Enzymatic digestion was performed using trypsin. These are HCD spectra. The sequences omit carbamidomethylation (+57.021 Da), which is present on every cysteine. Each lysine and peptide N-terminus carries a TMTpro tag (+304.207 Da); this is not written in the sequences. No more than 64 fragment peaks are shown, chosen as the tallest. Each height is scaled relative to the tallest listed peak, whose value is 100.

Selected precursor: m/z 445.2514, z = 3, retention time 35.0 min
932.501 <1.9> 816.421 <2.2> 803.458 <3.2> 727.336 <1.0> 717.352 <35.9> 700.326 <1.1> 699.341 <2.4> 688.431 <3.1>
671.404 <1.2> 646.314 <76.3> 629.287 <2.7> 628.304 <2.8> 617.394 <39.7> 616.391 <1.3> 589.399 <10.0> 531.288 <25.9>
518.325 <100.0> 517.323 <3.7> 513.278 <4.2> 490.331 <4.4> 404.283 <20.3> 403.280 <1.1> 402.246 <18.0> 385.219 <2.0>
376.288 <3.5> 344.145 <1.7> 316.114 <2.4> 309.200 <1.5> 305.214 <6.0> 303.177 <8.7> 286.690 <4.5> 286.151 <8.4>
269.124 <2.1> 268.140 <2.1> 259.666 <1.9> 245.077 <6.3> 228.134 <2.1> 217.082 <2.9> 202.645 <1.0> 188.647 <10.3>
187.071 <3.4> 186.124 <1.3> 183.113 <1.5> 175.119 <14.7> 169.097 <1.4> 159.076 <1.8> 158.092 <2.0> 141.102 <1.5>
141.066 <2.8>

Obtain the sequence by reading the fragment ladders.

The neutral mass calculated from the precursor m/z 445.2514 and charge 3+ is 1332.732 Da.

y ions, from the C-terminus, starting at water plus a proton (19.018):
y1 175.119: +156.101 = R
y2 303.177: +128.058 = Q
y3 402.246: +99.069 = V
y4 531.288: +129.042 = E
y5 646.314: +115.026 = D
y6 717.352: +71.038 = A
y7 816.421: +99.069 = V
Between the last y ion and the whole peptide (MH+): 517.32 = a mass that would fit G + R, or N + V, after taking off the terminal +304.21

b ions, from the N-terminus, starting at a proton (1.007):
b1 404.283: +403.276 = V with the terminal +304.21
b2 518.325: +114.042 = N
b3 617.394: +99.069 = V
b4 688.431: +71.037 = A
b5 803.458: +115.027 = D
b6 932.501: +129.043 = E
Going from the last b ion to the whole peptide (MH+ minus water): 383.23 = an unresolved gap

With a calculated mass of 1332.732 Da, VNVADEVQR is the matched peptide.

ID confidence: very high, 99%
Identified fragments: 518.325 b(2), 646.314 y(5), 617.394 b(3), 717.352 y(6), 531.288 y(4), 404.283 b(1), 402.246 y(3), 175.119 y(1), 589.399 a(3), 303.177 y(2), 286.151 y(2)-NH3, 245.077 internal-DE, 305.214 tag ion, 490.331 a(2), 513.278 y(4)-H2O, 376.288 a(1), 187.071 internal-AD, 803.458 b(5), 688.431 b(4), 217.082 internal-DE-CO, 628.304 y(5)-H2O, 629.287 y(5)-NH3, 699.341 y(6)-H2O, 316.114 internal-ADE, 816.421 y(7), 228.134 internal-VQ, 158.092 y(1)-NH3, 385.219 y(3)-NH3, 932.501 b(6), 159.076 internal-AD-CO, 344.145 internal-DEV, 671.404 b(4)-NH3, 700.326 y(6)-NH3